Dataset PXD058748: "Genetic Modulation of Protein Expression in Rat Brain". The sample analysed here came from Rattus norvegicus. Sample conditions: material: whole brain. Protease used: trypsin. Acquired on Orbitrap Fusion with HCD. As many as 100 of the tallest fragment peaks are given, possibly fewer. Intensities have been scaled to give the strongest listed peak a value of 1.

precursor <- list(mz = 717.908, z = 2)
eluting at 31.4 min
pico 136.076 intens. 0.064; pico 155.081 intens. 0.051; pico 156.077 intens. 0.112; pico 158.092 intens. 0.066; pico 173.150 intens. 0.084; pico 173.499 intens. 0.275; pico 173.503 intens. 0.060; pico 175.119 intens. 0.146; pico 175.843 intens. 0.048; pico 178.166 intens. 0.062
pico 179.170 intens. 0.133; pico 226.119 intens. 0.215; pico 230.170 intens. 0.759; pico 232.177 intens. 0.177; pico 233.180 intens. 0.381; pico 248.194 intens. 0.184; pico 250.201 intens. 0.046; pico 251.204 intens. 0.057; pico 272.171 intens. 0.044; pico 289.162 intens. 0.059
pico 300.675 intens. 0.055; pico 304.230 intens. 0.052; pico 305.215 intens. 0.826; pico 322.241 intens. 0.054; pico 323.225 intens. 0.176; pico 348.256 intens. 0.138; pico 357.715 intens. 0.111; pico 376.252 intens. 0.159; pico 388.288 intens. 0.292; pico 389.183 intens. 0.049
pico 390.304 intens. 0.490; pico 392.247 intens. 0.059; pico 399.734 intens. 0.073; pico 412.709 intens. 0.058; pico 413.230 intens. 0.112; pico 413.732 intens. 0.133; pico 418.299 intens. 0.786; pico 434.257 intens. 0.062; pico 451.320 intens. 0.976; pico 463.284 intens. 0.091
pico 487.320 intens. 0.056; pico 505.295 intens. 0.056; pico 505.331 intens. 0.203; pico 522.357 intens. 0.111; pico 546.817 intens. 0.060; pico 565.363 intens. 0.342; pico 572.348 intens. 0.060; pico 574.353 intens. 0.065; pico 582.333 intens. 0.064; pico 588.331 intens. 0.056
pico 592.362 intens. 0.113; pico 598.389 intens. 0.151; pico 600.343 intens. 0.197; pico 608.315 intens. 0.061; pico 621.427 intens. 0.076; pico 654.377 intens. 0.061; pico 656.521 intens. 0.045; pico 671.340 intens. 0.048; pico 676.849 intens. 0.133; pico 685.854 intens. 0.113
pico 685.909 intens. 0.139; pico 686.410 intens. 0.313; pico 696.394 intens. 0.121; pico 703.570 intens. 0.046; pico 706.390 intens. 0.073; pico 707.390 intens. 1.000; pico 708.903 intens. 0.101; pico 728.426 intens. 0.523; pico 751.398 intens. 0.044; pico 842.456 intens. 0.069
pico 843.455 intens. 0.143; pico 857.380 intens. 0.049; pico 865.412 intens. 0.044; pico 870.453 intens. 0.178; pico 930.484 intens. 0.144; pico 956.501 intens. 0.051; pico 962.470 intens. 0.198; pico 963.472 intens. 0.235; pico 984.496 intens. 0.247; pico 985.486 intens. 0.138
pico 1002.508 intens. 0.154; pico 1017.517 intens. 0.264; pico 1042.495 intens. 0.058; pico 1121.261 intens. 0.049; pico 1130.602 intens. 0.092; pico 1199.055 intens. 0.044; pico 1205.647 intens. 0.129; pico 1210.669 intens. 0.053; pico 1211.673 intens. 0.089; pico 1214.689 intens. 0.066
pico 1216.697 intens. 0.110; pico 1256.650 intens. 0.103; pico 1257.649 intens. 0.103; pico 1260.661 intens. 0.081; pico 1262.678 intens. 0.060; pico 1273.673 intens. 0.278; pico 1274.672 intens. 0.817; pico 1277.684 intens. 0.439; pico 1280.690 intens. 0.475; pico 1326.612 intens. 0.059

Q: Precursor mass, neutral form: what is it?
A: With 1.00728 as the proton mass, (m/z − 1.00728) × 2 = 1433.801 Da.

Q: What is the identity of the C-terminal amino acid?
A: Lysine, i.e. K.

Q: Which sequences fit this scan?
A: (tmtpro)-LSSDYNK(tmtpro)
Posterior probability: 99%

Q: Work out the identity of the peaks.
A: 451.320 y1, 565.363 y2, 728.426 y3, 843.455 y4, 930.484 y5, 1017.517 y6, 418.299 b1, 505.331 b2, 592.362 b3, 707.390 b4, 870.453 b5, 984.496 b6, 487.320 b2-18, 574.353 b3-18, 390.304 a1, 842.456 a5, 956.501 a6, 708.903 prec-18^2+, 136.076 Imm-Y, 305.215 whole tag

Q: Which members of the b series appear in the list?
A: b1, b2, b3, b4, b5 and b6.

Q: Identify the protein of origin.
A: Kinesin heavy chain isoform 5C (Kif5c, P56536), residues 748 to 754.